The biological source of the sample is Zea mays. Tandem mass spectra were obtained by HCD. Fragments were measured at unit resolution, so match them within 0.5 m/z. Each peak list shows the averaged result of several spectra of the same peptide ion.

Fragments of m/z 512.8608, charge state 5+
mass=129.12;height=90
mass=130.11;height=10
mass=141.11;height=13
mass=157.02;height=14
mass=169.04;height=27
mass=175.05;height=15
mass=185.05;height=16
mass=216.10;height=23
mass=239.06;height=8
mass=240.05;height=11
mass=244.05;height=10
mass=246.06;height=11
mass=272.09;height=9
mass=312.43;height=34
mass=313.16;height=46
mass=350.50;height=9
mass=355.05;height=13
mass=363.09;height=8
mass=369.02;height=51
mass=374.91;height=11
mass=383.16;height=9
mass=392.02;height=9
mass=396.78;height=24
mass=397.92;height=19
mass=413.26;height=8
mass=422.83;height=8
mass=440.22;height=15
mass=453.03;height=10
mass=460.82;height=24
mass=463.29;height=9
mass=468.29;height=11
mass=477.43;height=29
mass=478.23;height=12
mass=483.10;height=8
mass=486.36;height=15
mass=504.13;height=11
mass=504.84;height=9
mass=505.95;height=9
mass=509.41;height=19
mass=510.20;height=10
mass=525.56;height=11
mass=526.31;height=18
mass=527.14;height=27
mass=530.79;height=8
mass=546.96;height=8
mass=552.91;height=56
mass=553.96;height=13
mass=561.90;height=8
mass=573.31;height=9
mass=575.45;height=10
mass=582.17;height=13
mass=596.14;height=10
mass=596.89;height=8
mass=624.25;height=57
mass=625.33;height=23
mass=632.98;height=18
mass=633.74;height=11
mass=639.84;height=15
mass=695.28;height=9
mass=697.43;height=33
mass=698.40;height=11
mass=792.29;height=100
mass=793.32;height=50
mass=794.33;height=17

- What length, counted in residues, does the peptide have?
  24 residues in total.

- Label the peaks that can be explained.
  y1 +R at 175.05, y2 +A at 246.06, y3 +H at 383.16, y4 +G at 440.22, y5 +S at 527.14, y6 +P at 624.25, y7 +A at 695.28, y8 +P at 792.29, y11(2+) +PSK at 552.91, y13(2+) +SS at 639.84, y14(2+) +D at 697.43, b2(2+) +QK at 129.12, y1-H2O at 157.02, b2-H2O at 239.06, b2-NH3 at 240.05, b4-NH3 at 483.10, b5-NH3 at 582.17, b8(2+) or b13(3+) at 486.36, y6 M+1 at 625.33, y8 M+1 at 793.32

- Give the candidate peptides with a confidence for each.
  1) QKDQVKDEPVDSSPSKPAPSGHAR [0.99]

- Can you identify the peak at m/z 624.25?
  Identity of m/z 624.25: y6 - the last 6 residues (PSGHAR), charge 1+.

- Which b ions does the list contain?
  b2.